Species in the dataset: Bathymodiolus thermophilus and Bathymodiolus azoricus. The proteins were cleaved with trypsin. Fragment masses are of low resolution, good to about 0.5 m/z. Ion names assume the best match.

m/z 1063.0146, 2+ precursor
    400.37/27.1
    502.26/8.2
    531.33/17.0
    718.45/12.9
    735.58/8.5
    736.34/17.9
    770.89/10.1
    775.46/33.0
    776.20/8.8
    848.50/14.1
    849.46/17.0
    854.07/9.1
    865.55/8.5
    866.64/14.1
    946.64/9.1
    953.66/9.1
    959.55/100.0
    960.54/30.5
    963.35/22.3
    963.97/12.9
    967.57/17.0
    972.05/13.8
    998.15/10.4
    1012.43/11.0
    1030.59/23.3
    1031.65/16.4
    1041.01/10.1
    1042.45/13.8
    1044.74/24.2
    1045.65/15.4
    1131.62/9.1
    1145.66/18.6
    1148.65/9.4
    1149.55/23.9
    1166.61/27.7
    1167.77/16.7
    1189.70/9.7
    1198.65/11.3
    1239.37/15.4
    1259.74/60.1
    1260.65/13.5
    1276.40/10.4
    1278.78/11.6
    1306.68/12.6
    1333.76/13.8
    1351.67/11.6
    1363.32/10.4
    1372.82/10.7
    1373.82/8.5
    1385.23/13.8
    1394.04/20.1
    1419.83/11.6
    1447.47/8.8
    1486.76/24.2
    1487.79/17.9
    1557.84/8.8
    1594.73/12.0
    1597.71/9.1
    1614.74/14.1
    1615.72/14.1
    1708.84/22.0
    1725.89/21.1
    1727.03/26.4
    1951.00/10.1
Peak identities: y3+ (400.37), y4+ (531.33), y6+ (775.46), y8+ (959.55), y9+ (1030.59), y10+ (1145.66), y11+ (1259.74), y12+ (1372.82), y13+ (1486.76), y14+ (1557.84), y15+ (1614.74), b8+ (866.64), b11+ (1166.61), b15+ (1594.73), b16+ (1725.89), b18+ (1951.00), b7-NH3+ (736.34), b8-H2O+ (848.50), b8-NH3+ (849.46), b11-H2O+ (1148.65), b11-NH3+ (1149.55), b13-NH3+ (1333.76), b16-NH3+ (1708.84), y8+ 13C (960.54), y9+ 13C (1031.65), b11+ 13C (1167.77), y11+ 13C (1260.65), y12+ 13C (1373.82), y13+ 13C (1487.79), y15+ 13C (1615.72), b16+ 13C (1727.03)
Potential peptides:
1. SLFYGANINDAPSPFMPQR (prob. 99%)
Mods: none; Error: +2.3 ppm; Cleavages seen: 12 of 18; Precursor neutral mass: 2124.015 Da